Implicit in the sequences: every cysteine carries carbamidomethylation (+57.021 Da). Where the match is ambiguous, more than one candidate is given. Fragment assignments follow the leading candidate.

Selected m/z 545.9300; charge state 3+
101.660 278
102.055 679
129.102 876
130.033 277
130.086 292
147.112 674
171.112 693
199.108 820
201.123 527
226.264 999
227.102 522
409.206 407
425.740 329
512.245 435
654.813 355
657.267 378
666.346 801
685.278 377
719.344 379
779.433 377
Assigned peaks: 147.11 y1 +K | 409.21 y3 +FD | 666.35 y5 +EK | 779.43 y6 +L | 425.74 y7++ +A | 654.81 y11++ | 719.34 y12++ +E | 512.25 y13+++ +P | 199.11 b2 +TP | 657.27 b6 | 129.10 y1-H2O | 130.09 y1-NH3 | 171.11 a2 | 227.10 int. PE | 102.06 immonium E
Match: TPEVDDEALEKFDK, very high, 99%
Formula: C71H110N16O28 | Error: +0.4 ppm | Cleavages seen: 9 of 13 | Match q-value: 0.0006 | Protein's organism: Bos taurus | Stretches of unproven order: V4-D6, E10-K11, F12-D13

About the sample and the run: Organism of origin: Homo sapiens. Experimental condition: material: ancient tooth. The peptides come from proteins digested with trypsin. Data were collected on Orbitrap Exploris 480.